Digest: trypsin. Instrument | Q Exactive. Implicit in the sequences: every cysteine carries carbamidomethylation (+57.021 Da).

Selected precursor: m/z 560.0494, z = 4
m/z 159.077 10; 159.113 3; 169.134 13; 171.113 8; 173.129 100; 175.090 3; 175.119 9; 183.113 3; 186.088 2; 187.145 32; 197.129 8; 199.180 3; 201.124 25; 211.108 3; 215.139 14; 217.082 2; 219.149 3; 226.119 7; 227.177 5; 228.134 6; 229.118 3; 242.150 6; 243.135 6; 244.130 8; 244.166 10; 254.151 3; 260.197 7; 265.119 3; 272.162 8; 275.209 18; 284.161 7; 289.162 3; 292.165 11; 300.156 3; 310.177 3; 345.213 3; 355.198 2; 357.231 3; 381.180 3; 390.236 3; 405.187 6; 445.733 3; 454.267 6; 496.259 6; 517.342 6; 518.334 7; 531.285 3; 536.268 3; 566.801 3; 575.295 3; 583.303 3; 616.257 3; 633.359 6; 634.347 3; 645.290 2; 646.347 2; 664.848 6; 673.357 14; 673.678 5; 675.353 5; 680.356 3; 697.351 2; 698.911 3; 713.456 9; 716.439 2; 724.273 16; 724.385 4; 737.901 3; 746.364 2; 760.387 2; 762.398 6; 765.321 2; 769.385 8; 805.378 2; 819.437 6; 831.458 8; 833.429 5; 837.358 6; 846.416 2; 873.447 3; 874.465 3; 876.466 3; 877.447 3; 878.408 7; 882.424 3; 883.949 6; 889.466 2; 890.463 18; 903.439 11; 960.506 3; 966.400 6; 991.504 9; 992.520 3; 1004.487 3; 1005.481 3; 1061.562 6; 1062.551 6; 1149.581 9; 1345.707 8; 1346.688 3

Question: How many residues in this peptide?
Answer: Its length is 21 residues.

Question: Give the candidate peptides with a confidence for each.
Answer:
1. SLTGIEYKPVSATGAEDKDKK: high, 99%

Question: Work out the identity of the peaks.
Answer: int(TG) = 159.077, int(PV-CO) = 169.134, int(GI) = 171.113, a2+ = 173.129, b2-H2O+ = 183.113, int(LT-CO) = 187.145, int(PV) = 197.129, b2+ = 201.124, int(LT) = 215.139, int(IE) = 243.135, int(DK) = 244.130, int(LTG-H2O) = 254.151, int(LTG) = 272.162, y2+ = 275.209, b3-H2O+ = 284.161, int(YK) = 292.165, int(GIE) = 300.156, int(PVSA) = 355.198, y3+ = 390.236, y8++ = 445.733, b5-H2O+ = 454.267, y9++ = 496.259, y4+ = 518.334, y11++ = 575.295, b6-H2O+ = 583.303, y5+ = 633.359, y13-NH3++ = 664.848, y13++ = 673.357, b7-H2O+ = 746.364, y6+ = 762.398, y7+ = 833.429, y8-NH3+ = 873.447, b8-H2O+ = 874.465, y8+ = 890.463, y9+ = 991.504, y10+ = 1062.551, y11+ = 1149.581, y13+ = 1345.707

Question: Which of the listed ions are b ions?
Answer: b2.

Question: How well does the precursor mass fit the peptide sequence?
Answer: Referenced to the computed m/z of 560.0469, the error is +4.4 ppm.

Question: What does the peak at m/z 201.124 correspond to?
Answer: m/z 201.124: b2+, the first 2 residues (SL), charge 1+.